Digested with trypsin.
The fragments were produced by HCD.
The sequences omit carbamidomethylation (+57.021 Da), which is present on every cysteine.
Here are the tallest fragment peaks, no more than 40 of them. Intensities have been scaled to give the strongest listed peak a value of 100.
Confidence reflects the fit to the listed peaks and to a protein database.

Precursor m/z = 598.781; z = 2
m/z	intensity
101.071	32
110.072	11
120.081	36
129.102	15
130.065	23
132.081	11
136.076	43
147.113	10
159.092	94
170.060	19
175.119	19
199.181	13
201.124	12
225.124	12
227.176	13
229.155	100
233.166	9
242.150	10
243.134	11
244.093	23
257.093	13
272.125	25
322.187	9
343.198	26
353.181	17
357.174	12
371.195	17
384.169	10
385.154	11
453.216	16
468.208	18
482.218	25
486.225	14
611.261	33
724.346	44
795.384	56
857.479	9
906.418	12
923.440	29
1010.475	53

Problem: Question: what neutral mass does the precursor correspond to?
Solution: 1195.547 Da [(m/z − 1.00728) × 2].

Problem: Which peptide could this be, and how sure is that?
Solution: WSQALECFR, probability 0.99

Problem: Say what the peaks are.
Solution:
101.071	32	immonium Q
110.072	11	unassigned
120.081	36	immonium F
129.102	15	unassigned
130.065	23	unassigned
132.081	11	unassigned
136.076	43	unassigned
147.113	10	unassigned
159.092	94	immonium W
170.060	19	unassigned
175.119	19	y1
199.181	13	unassigned
201.124	12	unassigned
225.124	12	internal LE-H2O
227.176	13	unassigned
229.155	100	unassigned
233.166	9	unassigned
242.150	10	unassigned
243.134	11	internal LE
244.093	23	unassigned
257.093	13	unassigned
272.125	25	unassigned
322.187	9	y2
343.198	26	unassigned
353.181	17	unassigned
357.174	12	unassigned
371.195	17	unassigned
384.169	10	b3-H2O
385.154	11	b3-NH3
453.216	16	y7-H2O^2
468.208	18	unassigned
482.218	25	y3
486.225	14	unassigned
611.261	33	y4
724.346	44	y5
795.384	56	y6
857.479	9	unassigned
906.418	12	y7-NH3
923.440	29	y7
1010.475	53	y8

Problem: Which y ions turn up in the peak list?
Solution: y1, y2, y3, y4, y5, y6, y7 and y8.